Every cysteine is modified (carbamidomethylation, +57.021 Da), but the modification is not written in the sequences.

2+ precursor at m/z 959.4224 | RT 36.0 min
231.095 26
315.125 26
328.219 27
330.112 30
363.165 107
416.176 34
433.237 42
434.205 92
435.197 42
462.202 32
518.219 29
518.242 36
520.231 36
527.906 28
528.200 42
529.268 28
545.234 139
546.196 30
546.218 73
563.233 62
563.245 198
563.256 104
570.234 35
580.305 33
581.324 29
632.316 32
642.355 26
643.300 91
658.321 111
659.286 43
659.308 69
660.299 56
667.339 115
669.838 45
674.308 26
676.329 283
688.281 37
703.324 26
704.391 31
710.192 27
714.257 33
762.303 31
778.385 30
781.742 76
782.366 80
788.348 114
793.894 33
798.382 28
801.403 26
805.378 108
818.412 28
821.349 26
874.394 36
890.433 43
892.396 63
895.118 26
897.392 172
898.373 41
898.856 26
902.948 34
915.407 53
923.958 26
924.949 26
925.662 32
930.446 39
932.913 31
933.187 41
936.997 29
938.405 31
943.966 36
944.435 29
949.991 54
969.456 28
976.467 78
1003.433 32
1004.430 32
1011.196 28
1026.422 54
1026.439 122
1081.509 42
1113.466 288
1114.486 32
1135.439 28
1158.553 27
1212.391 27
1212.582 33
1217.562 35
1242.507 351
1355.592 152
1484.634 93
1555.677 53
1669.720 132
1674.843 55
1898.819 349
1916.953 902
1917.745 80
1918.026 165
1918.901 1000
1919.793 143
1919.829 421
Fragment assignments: 433.237 -> y4, 580.305 -> y5 +F, 667.339 -> y6 +S, 782.366 -> y7 +D, 897.392 -> y8 +D, 1026.439 -> y9 +E, 1113.466 -> y10 +S, 1242.507 -> y11 +E, 1355.592 -> y12 +I, 1484.634 -> y13 +E, 1555.677 -> y14 +A, 1669.720 -> y15 +N, 363.165 -> b3 +TFN, 434.205 -> b4 +A, 563.245 -> b5 +E, 676.329 -> b6 +I, 805.378 -> b7 +E, 892.396 -> b8 +S, 545.234 -> b5-H2O, 546.218 -> b5-NH3, 658.321 -> b6-H2O, 659.308 -> b6-NH3, 788.348 -> b7-NH3, 874.394 -> b8-H2O, 1003.433 -> b9-H2O, 1004.430 -> b9-NH3
Shortlist:
* TFNAEIESEDDSFTNAK	very high
Mods: none | Formula: C81H120N20O34 | Precursor mass error: +1.4 ppm | Bonds covered: 12 of 16 | Protein's organism: Chryseobacterium nematophagum | Precursor neutral mass: 1916.830 Da

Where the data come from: Organism: Chryseobacterium nematophagum. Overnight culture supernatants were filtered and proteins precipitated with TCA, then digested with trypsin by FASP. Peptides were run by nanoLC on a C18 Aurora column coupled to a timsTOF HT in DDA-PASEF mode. Sample conditions: material: culture supernatant (secreted proteins); genotype: wild type; time: overnight culture; extract: TCA precipitation. Proteolysis: trypsin. These spectra were measured on timsTOF HT.